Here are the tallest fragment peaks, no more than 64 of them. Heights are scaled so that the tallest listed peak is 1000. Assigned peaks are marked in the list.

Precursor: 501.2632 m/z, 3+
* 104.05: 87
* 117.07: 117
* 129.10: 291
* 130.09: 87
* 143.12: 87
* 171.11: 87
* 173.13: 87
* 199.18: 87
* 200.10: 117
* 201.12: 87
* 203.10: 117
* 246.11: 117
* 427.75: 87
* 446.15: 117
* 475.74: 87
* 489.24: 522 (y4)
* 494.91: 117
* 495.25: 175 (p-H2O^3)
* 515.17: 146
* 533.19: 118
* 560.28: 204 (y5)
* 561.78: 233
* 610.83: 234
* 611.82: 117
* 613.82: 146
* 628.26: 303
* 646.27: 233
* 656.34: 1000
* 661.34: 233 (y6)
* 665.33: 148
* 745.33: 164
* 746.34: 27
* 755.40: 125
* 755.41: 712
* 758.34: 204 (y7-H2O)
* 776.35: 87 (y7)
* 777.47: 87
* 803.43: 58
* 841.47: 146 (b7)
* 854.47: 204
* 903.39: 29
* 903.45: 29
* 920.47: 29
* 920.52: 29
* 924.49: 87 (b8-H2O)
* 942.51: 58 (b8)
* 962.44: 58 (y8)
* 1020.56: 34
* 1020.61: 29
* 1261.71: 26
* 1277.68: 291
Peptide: VKAQIWDTAGQER
Assignment confidence: 90%
Lower-ranked matches: n/a
Modified residues: none; Matched intensity: 22%; Bond coverage: 5 of 12; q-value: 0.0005; Observed mass: 1500.768 Da

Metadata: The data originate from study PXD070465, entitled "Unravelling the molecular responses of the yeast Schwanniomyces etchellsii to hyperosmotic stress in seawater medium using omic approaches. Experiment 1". Digest: trypsin. The instrument in this experiment was TripleTOF 6600+.